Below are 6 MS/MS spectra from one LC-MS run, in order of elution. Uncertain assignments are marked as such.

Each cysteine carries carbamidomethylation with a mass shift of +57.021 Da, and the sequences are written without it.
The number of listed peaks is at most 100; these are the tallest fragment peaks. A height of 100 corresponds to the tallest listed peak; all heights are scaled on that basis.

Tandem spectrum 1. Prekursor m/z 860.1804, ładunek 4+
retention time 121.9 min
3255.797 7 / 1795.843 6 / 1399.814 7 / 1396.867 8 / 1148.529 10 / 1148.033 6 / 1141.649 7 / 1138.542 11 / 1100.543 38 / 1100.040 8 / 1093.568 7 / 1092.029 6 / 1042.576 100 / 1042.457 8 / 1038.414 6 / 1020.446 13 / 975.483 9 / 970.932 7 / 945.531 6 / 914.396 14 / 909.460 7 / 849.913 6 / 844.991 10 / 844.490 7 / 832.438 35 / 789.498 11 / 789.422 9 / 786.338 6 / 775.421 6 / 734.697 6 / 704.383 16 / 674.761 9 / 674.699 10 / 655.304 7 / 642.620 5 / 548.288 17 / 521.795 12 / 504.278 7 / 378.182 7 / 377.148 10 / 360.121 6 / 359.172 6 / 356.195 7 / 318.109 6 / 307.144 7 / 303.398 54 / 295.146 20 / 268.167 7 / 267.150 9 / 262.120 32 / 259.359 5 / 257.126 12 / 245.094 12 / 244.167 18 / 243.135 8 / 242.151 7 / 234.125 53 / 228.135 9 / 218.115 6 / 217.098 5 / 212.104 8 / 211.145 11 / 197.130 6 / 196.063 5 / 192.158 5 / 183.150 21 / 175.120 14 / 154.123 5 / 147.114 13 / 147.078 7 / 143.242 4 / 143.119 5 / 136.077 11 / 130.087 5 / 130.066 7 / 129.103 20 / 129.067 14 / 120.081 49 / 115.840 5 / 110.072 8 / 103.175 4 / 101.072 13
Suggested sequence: GKGGSMHMYAPNFYGGN[Deamidated]GIVGAQVPLGAGVGLACK selected as M+1
Certainty: more likely than not
Alternative assignments: GKGGSMHMYAPN[Deamidated]FYGGNGIVGAQVPLGAGVGLACK selected as M+1 - less likely
Interpreted peaks under the best match: immonium Q = 101.072, immonium H = 110.072, immonium F = 120.081, y1-H2O = 129.103, y1-NH3 = 130.087, immonium Y = 136.077, y1 = 147.114, int(VGA) = 228.135, int(LGA) = 242.151, int(GAQ) = 257.126, int(PLG) = 268.167, y2 = 307.144, int(VGAQ) = 356.195, int(PNF) = 359.172, y3 = 378.182, y11²⁺ = 521.795, y5 = 548.288, b7 = 655.304, y7 = 704.383, y8 = 775.421, b8 = 786.338, y9 = 832.438, b18²⁺ = 914.396, y10 = 945.531, b19²⁺ = 970.932, b10 = 1020.446, y11 = 1042.576, y12 = 1141.649, b23²⁺ = 1148.529

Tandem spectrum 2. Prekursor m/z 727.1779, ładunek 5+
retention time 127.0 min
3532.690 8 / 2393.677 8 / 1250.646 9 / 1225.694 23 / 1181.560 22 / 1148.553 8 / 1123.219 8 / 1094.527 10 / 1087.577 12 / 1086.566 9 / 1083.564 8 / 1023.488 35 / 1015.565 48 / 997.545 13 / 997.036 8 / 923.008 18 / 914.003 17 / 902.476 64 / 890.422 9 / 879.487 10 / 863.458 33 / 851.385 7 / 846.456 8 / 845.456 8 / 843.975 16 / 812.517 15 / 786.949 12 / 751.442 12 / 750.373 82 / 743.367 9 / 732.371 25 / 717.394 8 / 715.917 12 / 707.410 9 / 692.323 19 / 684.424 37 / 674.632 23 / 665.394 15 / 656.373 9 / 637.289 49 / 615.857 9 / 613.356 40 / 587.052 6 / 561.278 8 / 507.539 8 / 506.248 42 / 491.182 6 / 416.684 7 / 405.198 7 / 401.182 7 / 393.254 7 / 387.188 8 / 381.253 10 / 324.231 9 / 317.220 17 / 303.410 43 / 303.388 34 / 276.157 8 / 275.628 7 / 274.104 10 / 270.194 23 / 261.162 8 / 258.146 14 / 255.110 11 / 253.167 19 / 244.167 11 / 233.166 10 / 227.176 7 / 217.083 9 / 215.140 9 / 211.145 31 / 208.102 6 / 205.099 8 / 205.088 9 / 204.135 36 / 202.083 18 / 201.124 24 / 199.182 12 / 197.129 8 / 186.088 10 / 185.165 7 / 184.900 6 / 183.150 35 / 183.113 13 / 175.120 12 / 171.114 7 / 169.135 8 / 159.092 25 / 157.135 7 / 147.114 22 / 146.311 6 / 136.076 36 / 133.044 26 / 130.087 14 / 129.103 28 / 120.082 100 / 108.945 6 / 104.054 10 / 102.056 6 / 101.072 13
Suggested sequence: LRPAFVKPYGTVTAANASFLTDGASACIIMTEEK selected as M+2
Certainty: almost certain
From protein: acetyl-CoA C-acyltransferase (Mtpbeta, Q9W1H8)
Interpreted peaks: immonium E = 102.056, immonium M = 104.054, immonium F = 120.082, y1-H2O = 129.103, y1-NH3 = 130.087, immonium C(cam) = 133.044, immonium Y = 136.076, y1 = 147.114, b3-H2O²⁺ = 175.120, int(TV-H2O) = 183.113, int(AN) = 186.088, int(LT-H2O) = 197.129, int(II-CO) = 199.182, int(TV) = 201.124, int(LT) = 215.140, int(TD) = 217.083, int(II) = 227.176, int(FL-CO) = 233.166, b2-NH3 = 253.167, y2-H2O = 258.146, int(FL) = 261.162, b2 = 270.194, int(TDG) = 274.104, y2 = 276.157, y3-H2O = 387.188, y3 = 405.198, int(MTEE) = 491.182, y4 = 506.248, b11²⁺ = 615.857, y5 = 637.289, b12²⁺ = 665.394, b6 = 684.424, b13²⁺ = 715.917, y6 = 750.373, b15²⁺ = 786.949, b7 = 812.517, b16²⁺ = 843.975, y7-H2O = 845.456, y7-H2O 13C = 846.456, y7 = 863.458, b17²⁺ = 879.487, b18-H2O²⁺ = 914.003, b18²⁺ = 923.008, y8 = 1023.488, y9 = 1094.527, y10 = 1181.560

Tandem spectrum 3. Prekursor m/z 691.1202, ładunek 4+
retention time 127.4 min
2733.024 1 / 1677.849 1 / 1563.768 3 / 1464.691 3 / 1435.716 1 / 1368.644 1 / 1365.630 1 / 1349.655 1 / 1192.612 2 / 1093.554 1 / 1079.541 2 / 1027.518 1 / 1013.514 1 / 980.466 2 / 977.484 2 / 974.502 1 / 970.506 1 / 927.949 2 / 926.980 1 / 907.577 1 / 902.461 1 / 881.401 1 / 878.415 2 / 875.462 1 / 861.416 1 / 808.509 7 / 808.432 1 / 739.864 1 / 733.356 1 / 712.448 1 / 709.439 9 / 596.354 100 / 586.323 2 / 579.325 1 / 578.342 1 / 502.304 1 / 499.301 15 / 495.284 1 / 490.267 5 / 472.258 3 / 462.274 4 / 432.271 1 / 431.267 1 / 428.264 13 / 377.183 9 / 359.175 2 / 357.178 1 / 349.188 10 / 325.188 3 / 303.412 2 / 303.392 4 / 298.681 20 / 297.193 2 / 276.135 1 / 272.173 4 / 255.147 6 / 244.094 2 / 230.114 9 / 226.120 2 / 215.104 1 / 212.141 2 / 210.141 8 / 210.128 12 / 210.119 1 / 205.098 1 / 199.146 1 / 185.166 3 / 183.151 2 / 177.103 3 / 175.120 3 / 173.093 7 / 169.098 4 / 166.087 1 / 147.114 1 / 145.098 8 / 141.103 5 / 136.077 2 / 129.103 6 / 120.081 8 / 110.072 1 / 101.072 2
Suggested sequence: TAGFIGADQLGDSLKGSDVVVIPAGVPR plus a sodium ion in place of a proton (+21.982 Da), site not determined
Certainty: highly likely
From protein: Malate dehydrogenase, mitochondrial (Mdh2, Q9VEB1)
Interpreted peaks: immonium Q = 101.072, immonium F = 120.081, int(PA-CO) = 141.103, a2 = 145.098, int(PA) = 169.098, b2 = 173.093, y1 = 175.120, int(GF-CO) = 177.103, int(VV) = 199.146, int(GF) = 205.098, int(DV) = 215.104, int(PAG) = 226.120, b3 = 230.114, int(DQ) = 244.094, y2-NH3 = 255.147, y2 = 272.173, int(AGF) = 276.135, y6²⁺ = 298.681, int(PAGV) = 325.188, a4 = 349.188, int(DQL) = 357.178, b4-H2O = 359.175, b4 = 377.183, y4 = 428.264, a5 = 462.274, b5-H2O = 472.258, b5 = 490.267, y5 = 499.301, y6-NH3 = 579.325, y6 = 596.354, y7 = 709.439, b8 = 733.356, b15-H2O²⁺ = 739.864, y8 = 808.509, b9 = 861.416, b18²⁺ = 878.415, y9 = 907.577, b19²⁺ = 927.949, b10 = 974.502, b20²⁺ = 977.484, b11-H2O = 1013.514, b14 = 1368.644

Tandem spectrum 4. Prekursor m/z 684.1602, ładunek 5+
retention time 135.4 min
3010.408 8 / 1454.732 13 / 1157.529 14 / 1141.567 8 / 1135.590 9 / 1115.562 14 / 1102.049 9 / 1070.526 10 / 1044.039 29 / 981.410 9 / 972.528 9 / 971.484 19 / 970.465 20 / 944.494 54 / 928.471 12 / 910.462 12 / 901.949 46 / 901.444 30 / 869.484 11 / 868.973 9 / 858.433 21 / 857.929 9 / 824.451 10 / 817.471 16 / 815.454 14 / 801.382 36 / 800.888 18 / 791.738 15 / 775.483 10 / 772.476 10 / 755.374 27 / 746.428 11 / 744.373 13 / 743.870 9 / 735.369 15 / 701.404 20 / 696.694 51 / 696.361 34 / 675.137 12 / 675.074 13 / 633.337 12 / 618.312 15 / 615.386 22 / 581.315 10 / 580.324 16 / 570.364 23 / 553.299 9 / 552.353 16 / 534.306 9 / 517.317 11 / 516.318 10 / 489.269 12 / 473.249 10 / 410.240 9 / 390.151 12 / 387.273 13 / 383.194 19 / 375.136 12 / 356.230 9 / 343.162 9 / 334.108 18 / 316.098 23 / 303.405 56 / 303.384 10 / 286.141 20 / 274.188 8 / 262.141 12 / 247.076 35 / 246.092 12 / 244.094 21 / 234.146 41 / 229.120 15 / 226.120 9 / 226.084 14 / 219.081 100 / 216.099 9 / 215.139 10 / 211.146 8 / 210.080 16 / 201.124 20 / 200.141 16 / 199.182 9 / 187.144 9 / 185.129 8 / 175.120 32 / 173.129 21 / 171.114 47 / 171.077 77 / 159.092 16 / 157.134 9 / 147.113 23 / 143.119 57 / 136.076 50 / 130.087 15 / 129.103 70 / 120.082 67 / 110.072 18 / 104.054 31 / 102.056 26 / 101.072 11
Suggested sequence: AKGVTIMNEVGLDPGIDHLLALECIHEVQDK selected as M+2
Certainty: almost certain
Interpreted peaks: immonium Q = 101.072, immonium E = 102.056, immonium M = 104.054, immonium H = 110.072, y1-H2O = 129.103, y1-NH3 = 130.087, y1 = 147.113, b2 = 200.141, y2 = 262.141, int(EVG) = 286.141, int(NEV) = 343.162, b4 = 356.230, int(MNE) = 375.136, int(GLDP) = 383.194, y4 = 489.269, b6-H2O = 552.353, b6 = 570.364, y5 = 618.312, int(PGIDHL) = 633.337, y18³⁺ = 696.361, y18³⁺ 13C = 696.694, b7 = 701.404, y6 = 755.374, b8 = 815.454, y15-NH3²⁺ = 901.949, y15²⁺ = 910.462, b9 = 944.494, y18²⁺ = 1044.039, y9 = 1157.529, y12 = 1454.732

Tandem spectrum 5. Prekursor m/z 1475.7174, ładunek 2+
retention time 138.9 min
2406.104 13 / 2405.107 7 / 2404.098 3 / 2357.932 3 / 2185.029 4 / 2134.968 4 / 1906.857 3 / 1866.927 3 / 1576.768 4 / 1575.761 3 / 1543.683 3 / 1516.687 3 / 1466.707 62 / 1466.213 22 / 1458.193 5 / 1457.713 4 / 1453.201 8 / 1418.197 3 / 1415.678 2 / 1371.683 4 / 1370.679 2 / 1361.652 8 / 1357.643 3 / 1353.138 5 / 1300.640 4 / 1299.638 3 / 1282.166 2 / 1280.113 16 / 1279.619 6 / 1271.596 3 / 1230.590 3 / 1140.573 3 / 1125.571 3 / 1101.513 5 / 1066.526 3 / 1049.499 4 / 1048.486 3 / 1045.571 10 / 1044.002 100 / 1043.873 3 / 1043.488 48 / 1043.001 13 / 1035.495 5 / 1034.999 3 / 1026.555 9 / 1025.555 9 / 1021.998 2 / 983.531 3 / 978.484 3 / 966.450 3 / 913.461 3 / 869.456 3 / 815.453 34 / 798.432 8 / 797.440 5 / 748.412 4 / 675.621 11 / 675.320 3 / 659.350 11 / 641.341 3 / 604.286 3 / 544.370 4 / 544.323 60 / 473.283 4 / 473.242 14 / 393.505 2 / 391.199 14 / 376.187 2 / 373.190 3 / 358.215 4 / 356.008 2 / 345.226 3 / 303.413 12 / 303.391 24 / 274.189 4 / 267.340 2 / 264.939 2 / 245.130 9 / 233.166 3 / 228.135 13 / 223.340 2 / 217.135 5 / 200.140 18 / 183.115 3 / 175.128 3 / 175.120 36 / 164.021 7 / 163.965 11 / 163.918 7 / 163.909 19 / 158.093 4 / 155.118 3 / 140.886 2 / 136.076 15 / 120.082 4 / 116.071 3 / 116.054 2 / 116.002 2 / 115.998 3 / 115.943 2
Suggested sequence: NLYPFIDMAYQGFATGDIDRDAQAVR selected as M+3
Certainty: highly likely
Interpreted peaks: immonium F = 120.082, immonium Y = 136.076, y1-NH3 = 158.093, y1 = 175.120, a2 = 200.140, b2 = 228.135, y2 = 274.189, y3 = 345.226, int(PFI) = 358.215, b3-H2O = 373.190, int(FID) = 376.187, b3 = 391.199, int(PFID) = 473.242, y4 = 473.283, y5 = 544.323, int(PFIDM) = 604.286, y6-H2O = 641.341, y6 = 659.350, int(PFIDMA) = 675.320, b6 = 748.412, y7-H2O = 797.440, y7-NH3 = 798.432, y7 = 815.453, y8-NH3 = 913.461, y9-H2O = 1025.555, y9-H2O 13C = 1026.555, y19²⁺ = 1043.001, b9-NH3 = 1048.486, b9-NH3 13C = 1049.499, y10-H2O = 1140.573, y22²⁺ = 1230.590, y12-NH3 = 1299.638, y12-NH3 13C = 1300.640, y13-NH3 = 1370.679, y13-NH3 13C = 1371.683, b21 = 2404.098, b21 13C = 2405.107, b21 13C2 = 2406.104

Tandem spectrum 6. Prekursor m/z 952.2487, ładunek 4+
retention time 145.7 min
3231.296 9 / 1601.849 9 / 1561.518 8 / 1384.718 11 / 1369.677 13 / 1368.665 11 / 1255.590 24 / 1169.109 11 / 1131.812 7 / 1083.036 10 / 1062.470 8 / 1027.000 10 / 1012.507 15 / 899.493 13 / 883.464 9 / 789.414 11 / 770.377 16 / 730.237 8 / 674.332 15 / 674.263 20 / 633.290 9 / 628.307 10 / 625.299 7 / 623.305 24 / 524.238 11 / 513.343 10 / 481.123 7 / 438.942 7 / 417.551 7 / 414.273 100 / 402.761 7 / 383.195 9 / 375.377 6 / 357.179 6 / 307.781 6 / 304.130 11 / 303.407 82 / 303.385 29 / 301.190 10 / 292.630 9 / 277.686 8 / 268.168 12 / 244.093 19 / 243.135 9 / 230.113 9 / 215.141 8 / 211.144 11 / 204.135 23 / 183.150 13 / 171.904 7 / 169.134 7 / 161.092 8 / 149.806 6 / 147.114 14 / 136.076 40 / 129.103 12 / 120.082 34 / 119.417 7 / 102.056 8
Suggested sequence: DPDPVVFLENELVYGTAFPVADNVADKDFLVPIGK selected as M+2
Certainty: highly likely
From protein: Pyruvate dehydrogenase E1 component subunit beta, mitochondrial (Pdhb, Q7K5K3)
Interpreted peaks: immonium E = 102.056, immonium F = 120.082, y1-H2O = 129.103, immonium Y = 136.076, y1 = 147.114, int(PI-CO) = 183.150, y2 = 204.135, int(PI) = 211.144, int(LE-CO) = 215.141, int(GTA) = 230.113, int(LE) = 243.135, int(EN) = 244.093, int(PVA) = 268.168, int(LEN) = 357.179, int(PVAD) = 383.195, y4 = 414.273, y5 = 513.343, b5 = 524.238, b6 = 623.305, b7 = 770.377, b8 = 883.464, y17²⁺ = 899.493, b9 = 1012.507, y22²⁺ = 1169.109, b11 = 1255.590, b12 = 1368.665, b12 13C = 1369.677, y15 = 1601.849

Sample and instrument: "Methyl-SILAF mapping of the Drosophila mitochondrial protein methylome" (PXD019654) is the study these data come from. Sample source (organism): Drosophila melanogaster. Protease used: trypsin. The technique used to fragment the peptides was HCD.